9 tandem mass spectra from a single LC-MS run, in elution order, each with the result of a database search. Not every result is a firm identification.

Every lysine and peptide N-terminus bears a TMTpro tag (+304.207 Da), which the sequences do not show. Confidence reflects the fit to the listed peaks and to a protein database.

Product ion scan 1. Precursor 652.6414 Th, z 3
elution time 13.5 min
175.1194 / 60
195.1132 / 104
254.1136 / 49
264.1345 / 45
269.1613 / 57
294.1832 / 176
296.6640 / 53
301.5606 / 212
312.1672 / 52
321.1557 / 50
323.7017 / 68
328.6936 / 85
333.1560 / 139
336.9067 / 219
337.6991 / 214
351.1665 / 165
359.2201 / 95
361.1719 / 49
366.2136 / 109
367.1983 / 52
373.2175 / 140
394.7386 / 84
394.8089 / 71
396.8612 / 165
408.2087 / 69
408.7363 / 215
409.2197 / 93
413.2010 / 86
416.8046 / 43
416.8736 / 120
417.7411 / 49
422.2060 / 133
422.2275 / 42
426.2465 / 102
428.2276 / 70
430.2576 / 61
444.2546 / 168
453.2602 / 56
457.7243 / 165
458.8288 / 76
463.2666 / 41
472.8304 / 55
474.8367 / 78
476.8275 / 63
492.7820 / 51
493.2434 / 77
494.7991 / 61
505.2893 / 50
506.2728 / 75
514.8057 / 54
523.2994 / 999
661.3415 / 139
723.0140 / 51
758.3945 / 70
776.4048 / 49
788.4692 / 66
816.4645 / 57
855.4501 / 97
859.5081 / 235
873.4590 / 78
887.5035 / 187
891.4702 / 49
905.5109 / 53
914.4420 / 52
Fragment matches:
  175.1194 y1+ +R
  426.2465 y4+ +PPG
  523.2994 y5+ +P
  422.2060 b5++
  914.4420 b6+ +A
  457.7243 b6++
  493.2434 b7++ +A
  312.1672 y3-NH3+
  409.2197 y4-NH3+
  506.2728 y5-NH3+
  296.6640 y6-H3PO4++
  776.4048 y8-H3PO4+
  873.4590 y9-H3PO4+
  294.1832 b3-H3PO4++
  337.6991 b4-H3PO4++
  373.2175 b5-H3PO4++
  413.2010 b5-H2O++
  816.4645 b6-H3PO4+
  408.7363 b6-H3PO4++
  887.5035 b7-H3PO4+
  444.2546 b7-H3PO4++
  492.7820 b8-H3PO4++
  195.1132 int PP
Call: RGS[+79.9663]SAAAPPSS[+79.9663]PPPGR
Est. probability: 85%
Other contenders: RGSS[+79.9663]AAAPPSS[+79.9663]PPPGR 10%
Same sequence; the site is what is uncertain.
PTMs: phosphorylation on S3 and phosphorylation on S11; Mass error: +1.8 ppm; Intensity explained: 49%; From protein: Serine/threonine-protein kinase 32C (Stk32c, Q8QZV4); Precursor neutral mass: 1954.902 Da

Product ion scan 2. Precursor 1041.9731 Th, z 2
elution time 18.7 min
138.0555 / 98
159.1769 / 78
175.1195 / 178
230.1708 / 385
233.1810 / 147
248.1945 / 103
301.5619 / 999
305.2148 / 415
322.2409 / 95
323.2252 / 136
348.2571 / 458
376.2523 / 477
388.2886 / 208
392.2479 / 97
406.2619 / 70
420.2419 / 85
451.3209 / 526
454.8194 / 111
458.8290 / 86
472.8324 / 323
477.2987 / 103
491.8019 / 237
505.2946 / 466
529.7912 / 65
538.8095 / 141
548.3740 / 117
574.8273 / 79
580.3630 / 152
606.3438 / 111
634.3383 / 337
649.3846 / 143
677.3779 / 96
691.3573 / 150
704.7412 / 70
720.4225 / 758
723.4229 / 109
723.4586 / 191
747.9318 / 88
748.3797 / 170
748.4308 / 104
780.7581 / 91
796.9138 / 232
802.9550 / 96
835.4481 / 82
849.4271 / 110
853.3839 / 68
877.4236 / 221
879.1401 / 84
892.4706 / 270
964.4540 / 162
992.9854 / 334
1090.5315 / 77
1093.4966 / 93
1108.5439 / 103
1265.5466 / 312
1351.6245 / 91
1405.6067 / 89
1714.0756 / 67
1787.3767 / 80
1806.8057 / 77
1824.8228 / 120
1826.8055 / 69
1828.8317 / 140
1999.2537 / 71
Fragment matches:
  451.3209 y1+ +K
  580.3630 y2+ +E
  376.2523 b1+ +A
  505.2946 b2+ +E
  634.3383 b3+ +E
  691.3573 b4+ +G
  748.3797 b5+ +G
  877.4236 b6+ +E
  964.4540 b7+ +S
  1093.4966 b8+ +E
  1265.5466 b10+ +GD
  649.3846 y3-H3PO4+
  720.4225 y4-H3PO4+
  835.4481 y5-H3PO4+
  892.4706 y6-H3PO4+
  1108.5439 y8-H3PO4+
  1351.6245 y11-H3PO4+
  1405.6067 b12-H3PO4+
  348.2571 a1+
  477.2987 a2+
  606.3438 a3+
  849.4271 a6+
  992.9854 precursor-H3PO4++
  305.2148 intact tag
Call: AEEGGESEGDAS[+79.9663]EK
Est. probability: 99%
PTMs: phosphorylation on S12; Mass error: +1.4 ppm; Intensity explained: 52%; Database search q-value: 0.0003; From protein: 17S U2 SnRNP complex component HTATSF1 (Htatsf1, Q8BGC0); Precursor neutral mass: 2081.932 Da

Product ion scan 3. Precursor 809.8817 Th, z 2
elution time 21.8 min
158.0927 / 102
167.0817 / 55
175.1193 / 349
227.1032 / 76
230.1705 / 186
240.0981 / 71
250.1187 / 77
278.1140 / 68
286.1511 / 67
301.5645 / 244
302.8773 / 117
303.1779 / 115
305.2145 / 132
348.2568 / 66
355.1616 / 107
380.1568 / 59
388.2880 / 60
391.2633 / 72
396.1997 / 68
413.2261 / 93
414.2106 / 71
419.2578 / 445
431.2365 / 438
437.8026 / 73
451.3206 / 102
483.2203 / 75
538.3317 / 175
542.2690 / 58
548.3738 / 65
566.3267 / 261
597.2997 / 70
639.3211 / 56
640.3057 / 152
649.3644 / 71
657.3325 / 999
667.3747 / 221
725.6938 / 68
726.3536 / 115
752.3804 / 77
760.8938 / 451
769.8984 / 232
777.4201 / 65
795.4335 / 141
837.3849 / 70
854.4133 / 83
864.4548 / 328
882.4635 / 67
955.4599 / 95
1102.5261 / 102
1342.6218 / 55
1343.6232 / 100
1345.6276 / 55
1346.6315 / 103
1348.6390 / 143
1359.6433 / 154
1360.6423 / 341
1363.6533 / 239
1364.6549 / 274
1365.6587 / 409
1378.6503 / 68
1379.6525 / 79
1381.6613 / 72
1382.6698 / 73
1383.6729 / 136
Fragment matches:
  175.1193 y1+ +R
  303.1779 y2+ +Q
  431.2365 y3+ +Q
  657.3325 y5+ +PE
  419.2578 b1+ +N
  566.3267 b2+ +F
  667.3747 b3+ +T
  795.4335 b4+ +Q
  158.0927 y1-NH3+
  286.1511 y2-NH3+
  413.2261 y3-H2O+
  414.2106 y3-NH3+
  542.2690 y4-H2O+
  639.3211 y5-H2O+
  640.3057 y5-NH3+
  726.3536 y6-H3PO4+
  854.4133 y7-H3PO4+
  955.4599 y8-H3PO4+
  1102.5261 y9-H3PO4+
  649.3644 b3-H2O+
  777.4201 b4-H2O+
  864.4548 b5-H3PO4+
  391.2633 a1+
  538.3317 a2+
  760.8938 precursor-H3PO4++
  227.1032 int PE
  355.1616 int PEQ
  483.2203 int PEQQ
  305.2145 intact tag
Call: NFTQS[+79.9663]PEQQR
Est. probability: 99%
PTMs: phosphorylation on S5; Mass error: +1.0 ppm; Intensity explained: 57%; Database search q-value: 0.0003; From protein: General receptor for phosphoinositides 1-associated scaffold protein (Tamalin, Q9JJA9); Precursor neutral mass: 1617.749 Da

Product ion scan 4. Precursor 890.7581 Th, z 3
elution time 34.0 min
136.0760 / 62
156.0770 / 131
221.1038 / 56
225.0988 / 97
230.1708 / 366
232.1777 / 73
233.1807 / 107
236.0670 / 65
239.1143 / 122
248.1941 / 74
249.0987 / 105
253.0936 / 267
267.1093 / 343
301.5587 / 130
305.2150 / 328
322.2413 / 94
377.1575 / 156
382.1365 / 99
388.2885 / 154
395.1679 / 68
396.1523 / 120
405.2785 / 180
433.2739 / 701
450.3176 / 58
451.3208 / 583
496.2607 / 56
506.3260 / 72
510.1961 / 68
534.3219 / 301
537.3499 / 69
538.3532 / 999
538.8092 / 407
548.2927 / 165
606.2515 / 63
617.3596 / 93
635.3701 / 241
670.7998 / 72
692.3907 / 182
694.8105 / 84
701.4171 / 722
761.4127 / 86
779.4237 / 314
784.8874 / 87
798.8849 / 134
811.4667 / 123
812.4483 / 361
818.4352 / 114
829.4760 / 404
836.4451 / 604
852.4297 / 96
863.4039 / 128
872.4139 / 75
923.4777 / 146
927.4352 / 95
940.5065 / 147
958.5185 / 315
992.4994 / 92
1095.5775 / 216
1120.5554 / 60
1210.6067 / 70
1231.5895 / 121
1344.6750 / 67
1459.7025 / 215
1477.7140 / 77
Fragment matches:
  451.3208 y1+ +K
  538.3532 y2+ +S
  701.4171 y3+ +Y
  829.4760 y4+ +Q
  958.5185 y5+ +E
  1095.5775 y6+ +H
  548.2927 y6++
  1210.6067 y7+ +D
  433.2739 b1+ +Q
  534.3219 b2+ +T
  635.3701 b3+ +T
  692.3907 b4+ +G
  779.4237 b5+ +S
  836.4451 b6+ +G
  923.4777 b7+ +S
  811.4667 y4-H2O+
  812.4483 y4-NH3+
  940.5065 y5-H2O+
  617.3596 b3-H2O+
  761.4127 b5-H2O+
  818.4352 b6-H2O+
  992.4994 b8-H3PO4+
  1120.5554 b9-H3PO4+
  1477.7140 b12-H3PO4+
  872.4139 b14-H3PO4++
  405.2785 a1+
  506.3260 a2+
  225.0988 int DH-CO
  239.1143 int HE-CO
  249.0987 int HE-H2O
  253.0936 int DH
  267.1093 int HE
  377.1575 int HEQ-H2O
  382.1365 int DHE
  395.1679 int HEQ
  510.1961 int DHEQ
  136.0760 imm Y
  305.2150 intact tag
Call: QTTGSGSS[+79.9663]QELDHEQYSK
Est. probability: 95%
PTMs: phosphorylation on S8; Mass error: +2.2 ppm; Intensity explained: 75%; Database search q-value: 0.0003; From protein: Regulating synaptic membrane exocytosis protein 1 (Rims1, Q99NE5); Precursor neutral mass: 2669.252 Da

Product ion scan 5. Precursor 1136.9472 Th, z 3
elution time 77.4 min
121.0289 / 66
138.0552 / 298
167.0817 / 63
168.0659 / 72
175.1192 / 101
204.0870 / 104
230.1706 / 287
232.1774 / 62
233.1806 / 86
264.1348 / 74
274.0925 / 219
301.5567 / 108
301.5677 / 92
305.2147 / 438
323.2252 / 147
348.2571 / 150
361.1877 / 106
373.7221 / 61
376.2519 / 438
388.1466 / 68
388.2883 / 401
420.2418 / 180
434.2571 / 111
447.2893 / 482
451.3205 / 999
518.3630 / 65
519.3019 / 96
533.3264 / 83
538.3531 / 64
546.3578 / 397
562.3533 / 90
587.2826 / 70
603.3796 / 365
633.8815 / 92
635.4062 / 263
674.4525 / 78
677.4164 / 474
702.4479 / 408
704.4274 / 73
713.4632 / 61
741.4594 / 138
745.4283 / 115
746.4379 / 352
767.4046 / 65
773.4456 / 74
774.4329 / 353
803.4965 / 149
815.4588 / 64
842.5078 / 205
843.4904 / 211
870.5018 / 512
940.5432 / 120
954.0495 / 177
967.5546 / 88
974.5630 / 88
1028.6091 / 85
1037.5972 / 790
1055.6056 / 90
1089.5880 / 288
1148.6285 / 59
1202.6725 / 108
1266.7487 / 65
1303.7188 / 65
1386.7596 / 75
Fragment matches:
  451.3205 y1+ +K
  677.4164 y3+ +PE
  376.2519 b1+ +A
  447.2893 b2+ +A
  546.3578 b3+ +V
  603.3796 b4+ +G
  702.4479 b5+ +V
  803.4965 b6+ +T
  974.5630 b8+ +GN
  1089.5880 b9+ +D
  1202.6725 b10+ +I
  1303.7188 b11+ +T
  562.3533 y2-H2O+
  746.4379 y4-H3PO4+
  373.7221 y4-H3PO4++
  843.4904 y5-H3PO4+
  940.5432 y6-H3PO4+
  1037.5972 y7-H3PO4+
  519.3019 y7-H3PO4++
  954.0495 y12-H3PO4++
  842.5078 b7-H2O+
  1386.7596 b12-H2O+
  348.2571 a1+
  518.3630 a3+
  674.4525 a5+
  388.1466 int TGND
  741.4594 int PPNK
  773.4456 int PNKE
  870.5018 int PPNKE
  967.5546 int PPNKEP
  305.2147 intact tag
Call: AAVGVTGNDITTPPNKEPPPS[+79.9663]PEK
Est. probability: 99%
PTMs: phosphorylation on S21; Mass error: +1.1 ppm; Intensity explained: 66%; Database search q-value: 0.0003; From protein: Microtubule-associated protein 4 (Map4, P27546); Precursor neutral mass: 3407.820 Da

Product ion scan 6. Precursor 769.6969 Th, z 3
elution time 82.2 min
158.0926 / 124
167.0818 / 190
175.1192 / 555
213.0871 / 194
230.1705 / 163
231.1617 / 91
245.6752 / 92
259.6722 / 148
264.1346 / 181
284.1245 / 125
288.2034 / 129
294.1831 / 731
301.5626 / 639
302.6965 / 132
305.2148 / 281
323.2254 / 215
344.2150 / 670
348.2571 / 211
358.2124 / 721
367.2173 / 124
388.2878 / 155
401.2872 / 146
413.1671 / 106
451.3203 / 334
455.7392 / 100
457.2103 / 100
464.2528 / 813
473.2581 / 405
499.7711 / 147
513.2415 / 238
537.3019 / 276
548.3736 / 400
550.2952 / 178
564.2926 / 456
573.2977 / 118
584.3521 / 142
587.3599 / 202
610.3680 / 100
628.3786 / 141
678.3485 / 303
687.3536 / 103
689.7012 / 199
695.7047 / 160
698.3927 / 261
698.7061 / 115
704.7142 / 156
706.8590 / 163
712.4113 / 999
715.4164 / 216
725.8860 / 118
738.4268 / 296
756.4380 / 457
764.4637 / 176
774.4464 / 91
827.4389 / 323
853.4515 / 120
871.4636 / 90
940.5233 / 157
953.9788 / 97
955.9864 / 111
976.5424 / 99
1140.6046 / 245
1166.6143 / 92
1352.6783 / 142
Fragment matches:
  175.1192 y1+ +R
  288.2034 y2+ +L
  401.2872 y3+ +L
  231.1617 b1++ +R
  259.6722 b2++ +G
  513.2415 b6++
  158.0926 y1-NH3+
  628.3786 y6-H3PO4+
  756.4380 y8-H3PO4+
  871.4636 y9-H3PO4+
  587.3599 b3-H3PO4+
  294.1831 b3-H3PO4++
  715.4164 b4-H3PO4+
  358.2124 b4-H3PO4++
  464.2528 b6-H3PO4++
  499.7711 b7-H3PO4++
  564.2926 b8-H3PO4++
  678.3485 b10-H3PO4++
  706.8590 b11-H3PO4++
  284.1245 int PDA
  413.1671 int PDAE
  305.2148 intact tag
Call: RGS[+79.9663]QPDAELDGAGTS[+79.9663]LLR
Est. probability: 80%
Other contenders: RGS[+79.9663]QPDAELDGAGT[+79.9663]SLLR 20%
Same sequence; the site is what is uncertain.
From protein: Proline-rich transmembrane protein 3 (Prrt3, Q6PE13); Precursor neutral mass: 2306.069 Da

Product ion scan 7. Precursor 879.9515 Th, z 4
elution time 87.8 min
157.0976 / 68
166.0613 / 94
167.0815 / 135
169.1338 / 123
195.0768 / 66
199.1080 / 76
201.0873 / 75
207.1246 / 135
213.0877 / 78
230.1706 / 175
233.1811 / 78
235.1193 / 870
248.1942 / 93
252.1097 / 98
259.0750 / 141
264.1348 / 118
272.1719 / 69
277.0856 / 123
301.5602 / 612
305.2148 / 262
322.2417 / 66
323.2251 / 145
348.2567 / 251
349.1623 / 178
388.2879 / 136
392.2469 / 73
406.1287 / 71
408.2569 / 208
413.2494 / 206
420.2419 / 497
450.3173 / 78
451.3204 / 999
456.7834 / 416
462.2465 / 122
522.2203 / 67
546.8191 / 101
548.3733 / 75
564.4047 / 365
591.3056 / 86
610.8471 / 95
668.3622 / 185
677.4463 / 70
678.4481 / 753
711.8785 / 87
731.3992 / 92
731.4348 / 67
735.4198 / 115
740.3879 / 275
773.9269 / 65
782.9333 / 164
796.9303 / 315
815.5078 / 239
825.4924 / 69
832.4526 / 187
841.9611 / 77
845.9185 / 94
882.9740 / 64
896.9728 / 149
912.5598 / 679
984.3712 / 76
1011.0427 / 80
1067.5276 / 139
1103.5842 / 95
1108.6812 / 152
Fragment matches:
  451.3204 y1+ +K
  564.4047 y2+ +I
  678.4481 y3+ +N
  815.5078 y4+ +H
  408.2569 y4++
  912.5598 y5+ +P
  456.7834 y5++
  1108.6812 y7+ +PV
  420.2419 b1+ +D
  591.3056 b3+ +GN
  845.9185 b10++
  546.8191 b5-H3PO4++
  610.8471 b6-H3PO4++
  668.3622 b7-H3PO4++
  711.8785 b8-H3PO4++
  740.3879 b9-H3PO4++
  796.9303 b10-H3PO4++
  832.4526 b11-H3PO4++
  896.9728 b12-H3PO4++
  392.2469 a1+
  201.0873 int AE
  207.1246 int PH-CO
  235.1193 int PH
  252.1097 int HN
  259.0750 int EM[+15.9949]-H2O
  277.0856 int EM[+15.9949]
  349.1623 int PHN
  406.1287 int EM[+15.9949]E
  462.2465 int PHNI
  305.2148 intact tag
Call: DGNKS[+79.9663]QDSGIAEM[+15.9949]EELPVPHNIK
Est. probability: 99%
PTMs: phosphorylation on S5 and oxidation on M13; Mass error: -0.6 ppm; Intensity explained: 67%; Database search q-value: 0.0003; From protein: Phytanoyl-CoA hydroxylase-interacting protein-like (Phyhipl, Q8BGT8); Precursor neutral mass: 3515.777 Da

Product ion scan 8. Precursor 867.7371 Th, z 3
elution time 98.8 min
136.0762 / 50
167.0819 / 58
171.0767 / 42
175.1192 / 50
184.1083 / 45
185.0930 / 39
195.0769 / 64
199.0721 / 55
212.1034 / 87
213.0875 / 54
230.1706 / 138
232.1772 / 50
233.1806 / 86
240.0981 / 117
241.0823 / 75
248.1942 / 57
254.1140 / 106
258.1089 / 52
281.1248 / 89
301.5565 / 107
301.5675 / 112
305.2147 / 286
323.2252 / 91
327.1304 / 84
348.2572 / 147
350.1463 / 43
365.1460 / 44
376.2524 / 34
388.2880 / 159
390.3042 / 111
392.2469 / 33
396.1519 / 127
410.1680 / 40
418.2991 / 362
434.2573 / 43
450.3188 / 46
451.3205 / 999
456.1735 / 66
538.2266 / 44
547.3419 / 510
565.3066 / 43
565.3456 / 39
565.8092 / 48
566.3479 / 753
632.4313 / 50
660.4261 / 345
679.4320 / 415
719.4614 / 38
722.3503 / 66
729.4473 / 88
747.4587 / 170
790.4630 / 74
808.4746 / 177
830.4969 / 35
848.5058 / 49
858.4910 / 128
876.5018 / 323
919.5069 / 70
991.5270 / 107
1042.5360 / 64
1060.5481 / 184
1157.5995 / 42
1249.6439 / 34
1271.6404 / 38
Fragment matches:
  451.3205 y1+ +K
  566.3479 y2+ +D
  679.4320 y3+ +L
  808.4746 y4+ +E
  418.2991 b1+ +L
  547.3419 b2+ +E
  660.4261 b3+ +L
  747.4587 b4+ +S
  876.5018 b5+ +E
  991.5270 b6+ +D
  790.4630 y4-H2O+
  919.5069 y5-NH3+
  729.4473 b4-H2O+
  858.4910 b5-H2O+
  1060.5481 b7-H3PO4+
  1157.5995 b8-H3PO4+
  1271.6404 b9-H3PO4+
  390.3042 a1+
  632.4313 a3+
  719.4614 a4+
  848.5058 a5+
  184.1083 int PN-CO
  212.1034 int PN
  240.0981 int EQ-H2O
  258.1089 int EQ
  305.2147 intact tag
Call: LELSEDS[+79.9663]PNS[+79.9663]EQELDK
Est. probability: 99%
PTMs: phosphorylation on S7 and phosphorylation on S10; Mass error: +3.9 ppm; Intensity explained: 69%; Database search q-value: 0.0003; Precursor neutral mass: 2600.189 Da

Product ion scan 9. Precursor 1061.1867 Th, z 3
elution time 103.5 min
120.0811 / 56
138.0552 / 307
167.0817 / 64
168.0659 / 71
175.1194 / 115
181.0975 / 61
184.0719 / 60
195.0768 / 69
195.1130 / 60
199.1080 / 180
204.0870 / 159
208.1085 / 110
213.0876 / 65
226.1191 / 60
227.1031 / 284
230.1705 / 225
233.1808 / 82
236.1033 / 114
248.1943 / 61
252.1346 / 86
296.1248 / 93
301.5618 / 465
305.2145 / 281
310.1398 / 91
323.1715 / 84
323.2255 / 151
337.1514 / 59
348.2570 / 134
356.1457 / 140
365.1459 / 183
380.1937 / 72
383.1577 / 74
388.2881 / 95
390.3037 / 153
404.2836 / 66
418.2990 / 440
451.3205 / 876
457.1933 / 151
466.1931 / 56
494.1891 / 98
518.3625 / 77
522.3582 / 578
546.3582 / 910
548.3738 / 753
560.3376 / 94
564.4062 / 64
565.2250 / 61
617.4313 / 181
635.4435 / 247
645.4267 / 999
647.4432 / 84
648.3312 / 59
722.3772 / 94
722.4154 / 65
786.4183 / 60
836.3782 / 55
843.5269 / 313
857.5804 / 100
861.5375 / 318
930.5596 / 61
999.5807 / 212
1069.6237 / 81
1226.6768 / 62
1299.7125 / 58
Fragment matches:
  451.3205 y1+ +K
  522.3582 y2+ +A
  635.4435 y3+ +L
  861.5375 y5+ +PE
  418.2990 b1+ +L
  546.3582 b2+ +Q
  645.4267 b3+ +V
  843.5269 b5+ +PT
  1069.6237 b7+ +PE
  930.5596 y6-H3PO4+
  390.3037 a1+
  518.3625 a2+
  617.4313 a3+
  181.0975 int PT-H2O
  199.1080 int PT
  227.1031 int PE
  356.1457 int PEE
  457.1933 int TPEE
  305.2145 intact tag
Call: LQVPTPEEM[+15.9949]SNLTPES[+79.9663]S[+79.9663]PELAK
Est. probability: 45%
Other contenders: LQVPTPEEM[+15.9949]SNLT[+79.9663]PESS[+79.9663]PELAK 30%; LQVPTPEEM[+15.9949]S[+79.9663]NLTPESS[+79.9663]PELAK 10%; other 15%
Same sequence; the site is what is uncertain.
From protein: Serine/threonine-protein kinase BRSK2 (Brsk2, Q69Z98); Precursor neutral mass: 3180.538 Da

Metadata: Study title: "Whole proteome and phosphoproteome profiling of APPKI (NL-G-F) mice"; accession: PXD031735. In terms of species, the sample is from Mus musculus. Brain proteome and phosphoproteome of APP knock-in (NL-G-F) mice were profiled with TMT labelling and compared with wild type controls to understand molecular changes in amyloid pathology. Conditions of this sample: material: brain. Proteolysis was carried out with trypsin. Tandem mass spectra were obtained on Q Exactive HF by means of HCD fragmentation.